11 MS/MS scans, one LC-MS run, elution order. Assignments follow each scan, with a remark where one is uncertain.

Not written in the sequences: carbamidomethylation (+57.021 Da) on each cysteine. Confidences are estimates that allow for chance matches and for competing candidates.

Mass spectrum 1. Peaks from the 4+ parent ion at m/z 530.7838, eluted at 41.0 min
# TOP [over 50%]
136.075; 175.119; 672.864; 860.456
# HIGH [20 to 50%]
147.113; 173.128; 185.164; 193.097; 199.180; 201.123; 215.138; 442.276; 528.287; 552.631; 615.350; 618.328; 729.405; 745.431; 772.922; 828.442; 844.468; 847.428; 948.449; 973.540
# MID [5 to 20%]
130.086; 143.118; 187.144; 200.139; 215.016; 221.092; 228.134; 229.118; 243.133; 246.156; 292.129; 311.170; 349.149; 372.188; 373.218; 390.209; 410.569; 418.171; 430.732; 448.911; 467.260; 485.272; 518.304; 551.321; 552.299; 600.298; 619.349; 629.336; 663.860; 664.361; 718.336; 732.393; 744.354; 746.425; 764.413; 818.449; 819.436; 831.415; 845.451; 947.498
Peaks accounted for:
ion	m/z
y1	175.119
y3	390.209
y4	518.304
y6	745.431
y6++	373.218
y7	860.456
y7++	430.732
y8	973.540
y9++	551.321
y11++	615.350
y11+++	410.569
y12++	672.864
y12+++	448.911
y13++	729.405
y14++	772.922
b3	228.134
y12-H2O++	663.860
y14-NH3++	764.413
y15-NH3++	828.442
a3	200.139
internal-SI-CO	173.128
internal-GY-CO	193.097
internal-SI	201.123
internal-GY	221.092
internal-ID	229.118
internal-YQ	292.129
internal-GYQ	349.149
internal-DGAK	372.188
imm Y	136.075
y12-H2O++ isotope	664.361
Peptide call: AGVGYQSIDGAKIN[Deamidated]NIKNTR
Assignment confidence: confident, 98%
Precursor error: +1.8 ppm; Bond coverage: 12 of 19; Observed mass: 2119.106 Da

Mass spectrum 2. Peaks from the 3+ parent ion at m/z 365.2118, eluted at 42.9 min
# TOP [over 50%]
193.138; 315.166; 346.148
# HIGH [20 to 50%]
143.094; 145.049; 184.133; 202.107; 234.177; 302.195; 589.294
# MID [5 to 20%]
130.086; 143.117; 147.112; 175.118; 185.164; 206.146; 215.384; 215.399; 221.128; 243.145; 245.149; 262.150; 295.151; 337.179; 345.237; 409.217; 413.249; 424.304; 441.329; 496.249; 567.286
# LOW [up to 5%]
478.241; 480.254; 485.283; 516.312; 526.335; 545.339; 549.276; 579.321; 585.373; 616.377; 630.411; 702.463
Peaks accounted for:
ion	m/z
y1	175.118
y2	262.150
y3	409.217
y4	496.249
y5	567.286
b2	243.145
b4	413.249
b5	526.335
y4-H2O	478.241
y5-H2O	549.276
Peptide call: NKGIIASFSR via the M+1 peak
Assignment confidence: probable, 90%
Bond coverage: 7 of 9; Observed mass: 1092.614 Da (M+1 peak)

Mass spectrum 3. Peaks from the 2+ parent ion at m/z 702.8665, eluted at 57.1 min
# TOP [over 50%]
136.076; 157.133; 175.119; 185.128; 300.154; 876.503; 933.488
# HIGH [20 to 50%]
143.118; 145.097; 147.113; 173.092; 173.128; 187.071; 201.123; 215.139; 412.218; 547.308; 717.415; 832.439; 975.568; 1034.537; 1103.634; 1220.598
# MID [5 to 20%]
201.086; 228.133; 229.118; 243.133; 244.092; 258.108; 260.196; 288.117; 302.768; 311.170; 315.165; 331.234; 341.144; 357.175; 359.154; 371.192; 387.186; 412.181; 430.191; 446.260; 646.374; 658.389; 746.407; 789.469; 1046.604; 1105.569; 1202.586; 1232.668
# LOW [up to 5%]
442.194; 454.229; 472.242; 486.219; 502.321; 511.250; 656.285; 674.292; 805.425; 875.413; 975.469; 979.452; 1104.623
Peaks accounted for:
ion	m/z
y1	147.113
y2	260.196
y3	331.234
y4	446.260
y5	547.308
y6	646.374
y7	717.415
y8	832.439
y9	933.488
y10	1034.537
y11	1105.569
y12	1220.598
b2	185.128
b3	300.154
b4	371.192
b5	472.242
y12-H2O	1202.586
b5-H2O	454.229
a2	157.133
internal-AT-CO	145.097
internal-AT	173.092
internal-VT-CO	173.128
internal-DA	187.071
internal-VT	201.123
internal-LD	229.118
internal-DAT	288.117
internal-TN[Deamidated]AV	387.186
Peptide call: ALDATTN[Deamidated]AVTN[Deamidated]ALK
Assignment confidence: confident, 99%
Precursor error: +2.9 ppm; Bond coverage: 12 of 13; Observed mass: 1403.718 Da

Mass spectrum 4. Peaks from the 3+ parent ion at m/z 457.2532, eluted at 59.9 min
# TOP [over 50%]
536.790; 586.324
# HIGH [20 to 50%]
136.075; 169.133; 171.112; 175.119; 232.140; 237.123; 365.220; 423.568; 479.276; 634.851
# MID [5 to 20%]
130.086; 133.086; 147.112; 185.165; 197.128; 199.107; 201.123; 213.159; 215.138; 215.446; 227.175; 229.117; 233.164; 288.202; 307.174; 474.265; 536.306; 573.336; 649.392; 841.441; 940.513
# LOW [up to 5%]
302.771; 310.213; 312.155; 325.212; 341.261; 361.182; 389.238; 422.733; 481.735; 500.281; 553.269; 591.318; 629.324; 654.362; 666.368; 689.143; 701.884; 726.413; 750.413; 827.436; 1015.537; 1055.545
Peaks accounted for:
ion	m/z
y1	175.119
y2	232.140
y3	361.182
y4	474.265
y5	573.336
y6++	365.220
y7++	422.733
y8++	479.276
y9++	536.790
y10++	586.324
y11++	634.851
y11+++	423.568
b2	199.107
y7-NH3	827.436
y8-NH3	940.513
y9-NH3	1055.545
a2	171.112
internal-PV-CO	169.133
internal-VL-CO	185.165
internal-PV	197.128
internal-DL-CO	201.123
internal-VL	213.159
internal-DL	229.117
internal-PVD	312.155
Peptide call: TPVDLN[Deamidated]RVLEGR
Assignment confidence: confident, 99%
Precursor error: +1.2 ppm; Bond coverage: 11 of 11; Observed mass: 1368.738 Da

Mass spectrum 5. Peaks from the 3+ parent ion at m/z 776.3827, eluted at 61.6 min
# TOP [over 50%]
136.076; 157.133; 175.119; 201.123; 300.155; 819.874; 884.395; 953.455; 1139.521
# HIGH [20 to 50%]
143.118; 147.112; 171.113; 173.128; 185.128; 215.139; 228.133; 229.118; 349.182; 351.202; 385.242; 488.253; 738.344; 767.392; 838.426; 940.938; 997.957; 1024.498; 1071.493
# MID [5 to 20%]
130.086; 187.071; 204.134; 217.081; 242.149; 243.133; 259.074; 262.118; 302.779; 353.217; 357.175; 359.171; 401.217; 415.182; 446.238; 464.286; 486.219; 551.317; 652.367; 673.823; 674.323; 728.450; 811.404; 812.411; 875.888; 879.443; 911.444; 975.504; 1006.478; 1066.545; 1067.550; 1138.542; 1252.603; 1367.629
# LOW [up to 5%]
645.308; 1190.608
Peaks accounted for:
ion	m/z
y1	175.119
y3	349.182
y9	975.504
y9++	488.253
y13++	673.823
y14++	738.344
y15++	819.874
y16++	884.395
y17++	940.938
y18++	997.957
y19++	1071.493
b2	185.128
b4	446.238
y16-NH3++	875.888
a2	157.133
internal-LAD	300.155
internal-NLE	357.175
imm Y	136.076
y13++ isotope	674.323
Peptide call: AIFNLEYEANADNGRLADSSR via the M+1 peak
Assignment confidence: probable, 90%
Bond coverage: 10 of 20; Observed mass: 2326.126 Da (M+1 peak)

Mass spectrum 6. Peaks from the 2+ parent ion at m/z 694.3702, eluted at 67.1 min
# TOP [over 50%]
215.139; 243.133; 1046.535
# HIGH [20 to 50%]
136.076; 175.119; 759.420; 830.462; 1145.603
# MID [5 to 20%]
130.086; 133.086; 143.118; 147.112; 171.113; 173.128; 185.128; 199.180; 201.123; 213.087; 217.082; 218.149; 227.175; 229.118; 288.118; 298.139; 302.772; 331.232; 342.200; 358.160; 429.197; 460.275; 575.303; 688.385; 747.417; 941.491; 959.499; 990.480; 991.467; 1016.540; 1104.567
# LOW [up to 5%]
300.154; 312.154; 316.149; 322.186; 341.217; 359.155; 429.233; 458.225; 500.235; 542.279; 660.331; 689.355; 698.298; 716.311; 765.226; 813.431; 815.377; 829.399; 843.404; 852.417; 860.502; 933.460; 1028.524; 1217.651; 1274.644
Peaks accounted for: none made
Peptide call: unassigned
Observed mass: 1386.726 Da

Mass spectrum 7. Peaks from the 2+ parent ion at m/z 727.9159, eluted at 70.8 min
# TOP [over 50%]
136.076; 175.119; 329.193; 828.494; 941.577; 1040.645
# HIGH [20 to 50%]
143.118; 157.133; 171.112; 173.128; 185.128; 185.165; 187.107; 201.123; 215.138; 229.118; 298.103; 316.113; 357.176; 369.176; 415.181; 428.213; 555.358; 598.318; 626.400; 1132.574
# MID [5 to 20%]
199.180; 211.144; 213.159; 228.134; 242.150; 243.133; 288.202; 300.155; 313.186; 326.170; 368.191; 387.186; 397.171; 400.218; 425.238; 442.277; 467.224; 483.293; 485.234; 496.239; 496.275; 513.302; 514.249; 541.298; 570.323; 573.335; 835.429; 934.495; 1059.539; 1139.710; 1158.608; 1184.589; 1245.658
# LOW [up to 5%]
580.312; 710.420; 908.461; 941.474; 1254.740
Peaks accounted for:
ion	m/z
y1	175.119
y3	329.193
y4	442.277
y5	555.358
y6	626.400
y8	828.494
y9	941.577
y10	1040.645
y11	1139.710
y12	1254.740
b3	316.113
b4	415.181
b5	514.249
y7-NH3	710.420
b3-H2O	298.103
b4-H2O	397.171
b5-H2O	496.239
a4	387.186
internal-AL-CO	157.133
internal-AL	185.128
internal-VI-CO	185.165
internal-IP	211.144
internal-VI	213.159
internal-IT	215.138
Peptide call: Q[Deamidated]ADVVITTALIPGR
Assignment confidence: confident, 99%
Precursor error: +2.2 ppm; Bond coverage: 10 of 13; Observed mass: 1453.817 Da

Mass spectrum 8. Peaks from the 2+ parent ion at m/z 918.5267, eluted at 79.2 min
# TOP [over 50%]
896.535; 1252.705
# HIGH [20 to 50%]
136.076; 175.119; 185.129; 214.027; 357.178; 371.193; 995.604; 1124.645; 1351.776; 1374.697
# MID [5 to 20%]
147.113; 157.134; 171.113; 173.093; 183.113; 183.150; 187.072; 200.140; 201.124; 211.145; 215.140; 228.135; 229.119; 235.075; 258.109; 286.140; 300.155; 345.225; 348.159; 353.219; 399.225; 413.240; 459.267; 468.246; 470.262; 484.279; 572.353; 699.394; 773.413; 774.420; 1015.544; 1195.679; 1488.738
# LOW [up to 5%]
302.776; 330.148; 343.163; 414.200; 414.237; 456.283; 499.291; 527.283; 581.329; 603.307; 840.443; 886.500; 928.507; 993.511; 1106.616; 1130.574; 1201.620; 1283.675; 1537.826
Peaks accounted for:
ion	m/z
y1	175.119
y3	345.225
y5	459.267
y6	572.353
y9	896.535
y10	995.604
y11	1124.645
y12	1195.679
y13	1252.705
y14	1351.776
y16	1537.826
b2	185.129
b4	413.240
b5	484.279
b9	840.443
a2	157.134
a5	456.283
internal-AV	171.113
internal-DA	187.072
internal-VQ-CO	200.140
internal-ID-CO	201.124
internal-VQ	228.135
internal-ID	229.119
internal-GAE	258.109
internal-DAV	286.140
internal-IDA	300.155
internal-DAVG	343.163
internal-VGAE	357.178
internal-IDAV	399.225
Peptide call: AIIDAVGAEVPVQLGGGIR via the M+1 peak
Assignment confidence: confident, 99%
Bond coverage: 13 of 18; Observed mass: 1835.039 Da (M+1 peak)

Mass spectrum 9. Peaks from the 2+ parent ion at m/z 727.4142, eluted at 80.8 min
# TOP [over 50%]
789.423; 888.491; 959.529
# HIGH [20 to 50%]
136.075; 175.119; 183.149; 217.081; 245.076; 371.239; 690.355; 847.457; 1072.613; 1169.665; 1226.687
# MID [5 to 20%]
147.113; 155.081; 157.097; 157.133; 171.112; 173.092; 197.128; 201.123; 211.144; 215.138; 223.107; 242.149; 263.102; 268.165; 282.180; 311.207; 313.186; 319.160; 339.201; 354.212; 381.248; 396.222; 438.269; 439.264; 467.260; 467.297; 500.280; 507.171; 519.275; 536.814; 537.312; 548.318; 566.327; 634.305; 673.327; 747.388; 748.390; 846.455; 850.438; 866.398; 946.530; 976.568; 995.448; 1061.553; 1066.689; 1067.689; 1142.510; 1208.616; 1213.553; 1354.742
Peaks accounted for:
ion	m/z
y1	175.119
y3	371.239
y4	500.280
y5	690.355
y6	789.423
y7	888.491
y8	959.529
y9	1072.613
y9++	536.814
y10	1169.665
y11	1226.687
y13	1354.742
b2	157.097
b7	566.327
y3-NH3	354.212
y5-NH3	673.327
b7-H2O	548.318
internal-GP	155.081
internal-AV	171.112
internal-PL-CO	183.149
internal-PV	197.128
internal-PL	211.144
internal-GPL	268.165
internal-PLA	282.180
internal-AGPL	339.201
internal-PLAV	381.248
Peptide call: VGAGPLAVVW[Trp->Kynurenin]EPVR
Assignment confidence: probable, 90%
Precursor error: +3.4 ppm; Bond coverage: 12 of 13; Observed mass: 1452.814 Da

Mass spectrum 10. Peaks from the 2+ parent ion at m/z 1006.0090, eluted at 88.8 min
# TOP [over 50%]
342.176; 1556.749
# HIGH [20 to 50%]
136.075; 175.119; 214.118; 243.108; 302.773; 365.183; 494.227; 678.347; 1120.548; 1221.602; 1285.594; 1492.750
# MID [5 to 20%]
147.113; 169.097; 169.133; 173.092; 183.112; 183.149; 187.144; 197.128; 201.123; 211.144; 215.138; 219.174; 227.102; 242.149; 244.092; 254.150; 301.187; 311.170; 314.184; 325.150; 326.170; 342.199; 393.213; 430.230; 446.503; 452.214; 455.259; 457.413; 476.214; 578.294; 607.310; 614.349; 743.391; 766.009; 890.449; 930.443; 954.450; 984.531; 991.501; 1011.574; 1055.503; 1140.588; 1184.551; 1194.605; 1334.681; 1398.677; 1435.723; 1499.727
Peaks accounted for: none made
Peptide call: not identified
Observed mass: 2010.003 Da

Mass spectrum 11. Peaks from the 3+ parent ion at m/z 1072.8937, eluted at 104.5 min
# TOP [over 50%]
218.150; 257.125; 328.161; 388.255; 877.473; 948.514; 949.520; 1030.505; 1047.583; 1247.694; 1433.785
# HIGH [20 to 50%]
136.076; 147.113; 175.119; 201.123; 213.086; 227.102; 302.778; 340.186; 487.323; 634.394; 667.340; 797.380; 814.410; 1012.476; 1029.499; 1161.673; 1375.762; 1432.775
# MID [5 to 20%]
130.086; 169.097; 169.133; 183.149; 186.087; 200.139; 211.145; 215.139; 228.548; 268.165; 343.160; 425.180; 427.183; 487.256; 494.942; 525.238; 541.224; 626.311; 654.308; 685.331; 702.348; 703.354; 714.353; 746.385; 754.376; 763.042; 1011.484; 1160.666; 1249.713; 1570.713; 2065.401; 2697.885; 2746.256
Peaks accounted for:
ion	m/z
y1	147.113
y2	218.150
y4	388.255
y5	487.323
y6	634.394
y8	877.473
y9	948.514
y10	1047.583
y11	1160.666
y12	1247.694
y14	1375.762
y15	1432.775
b3	257.125
b4	328.161
b7	667.340
b8	814.410
b10	1029.499
y1-NH3	130.086
y2-H2O	200.139
y2-NH3	201.123
b8-NH3	797.380
b10-H2O	1011.484
b10-NH3	1012.476
internal-AP	169.097
internal-AN	186.087
internal-PD	213.086
internal-PE	227.102
internal-PEL	340.186
internal-DGGL	343.160
internal-PDVD	427.183
internal-PELF	487.256
internal-PDVDGG	541.224
internal-PELFSQ	702.348
internal-PELFSQ isotope	703.354
y9 isotope	949.520
b10 isotope	1030.505
y11 isotope	1161.673
y15 isotope	1433.785
Peptide call: AANAPELFSQPDVDGGLVGGASLVANEFVGIAK via the M+3 peak
Assignment confidence: confident, 99%
Bond coverage: 17 of 32; Observed mass: 3215.659 Da (M+3 peak)

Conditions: Digestion was done with trypsin. The instrument in this experiment was Q Exactive.